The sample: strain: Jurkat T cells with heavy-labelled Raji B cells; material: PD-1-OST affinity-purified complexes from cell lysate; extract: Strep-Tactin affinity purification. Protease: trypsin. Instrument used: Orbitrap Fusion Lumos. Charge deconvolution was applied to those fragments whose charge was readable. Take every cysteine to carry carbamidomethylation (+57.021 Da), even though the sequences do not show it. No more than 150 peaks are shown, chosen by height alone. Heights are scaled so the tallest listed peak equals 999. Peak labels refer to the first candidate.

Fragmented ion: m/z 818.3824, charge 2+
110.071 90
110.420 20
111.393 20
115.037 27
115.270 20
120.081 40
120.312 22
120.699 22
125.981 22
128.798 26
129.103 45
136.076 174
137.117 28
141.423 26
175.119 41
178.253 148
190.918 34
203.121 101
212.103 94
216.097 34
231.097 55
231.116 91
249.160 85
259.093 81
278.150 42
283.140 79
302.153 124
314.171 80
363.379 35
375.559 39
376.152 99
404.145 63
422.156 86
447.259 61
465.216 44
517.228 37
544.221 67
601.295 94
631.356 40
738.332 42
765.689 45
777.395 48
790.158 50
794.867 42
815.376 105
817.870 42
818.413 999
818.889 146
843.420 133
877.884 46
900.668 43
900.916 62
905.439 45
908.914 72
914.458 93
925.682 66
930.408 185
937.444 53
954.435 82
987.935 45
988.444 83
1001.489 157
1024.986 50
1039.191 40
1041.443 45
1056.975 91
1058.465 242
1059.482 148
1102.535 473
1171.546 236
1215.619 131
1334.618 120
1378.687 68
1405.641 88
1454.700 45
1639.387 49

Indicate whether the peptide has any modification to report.
Yes. Reportable: a heavy SILAC label on R14.

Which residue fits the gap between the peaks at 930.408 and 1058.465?
The observed gap, 128.057, agrees with the residue mass of glutamine (Q), 128.059.

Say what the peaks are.
314.17 y2 +ER[Label:13C(6)15N(4)]; 544.22 y4 +DD; 815.38 y7 +SAL; 930.41 y8 +D; 1058.47 y9 +Q; 1171.55 y10 +L; 1334.62 y11 +Y; 1405.64 y12 +A; 231.12 b2 +MV; 302.15 b3 +A; 465.22 b4 +Y; 1041.44 y9-NH3; 203.12 a2; 447.26 VAYL internal; 136.08 immonium Y

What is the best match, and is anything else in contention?
MVAYLQDSALDDER[Label:13C(6)15N(4)]
Reliability: firm, 99%

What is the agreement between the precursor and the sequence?
The calculated m/z comes out at 818.3816, for an error of +1.0 ppm.

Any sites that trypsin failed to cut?
Count: 0.

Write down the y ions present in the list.
y2, y4, y7, y8, y9, y10, y11 and y12.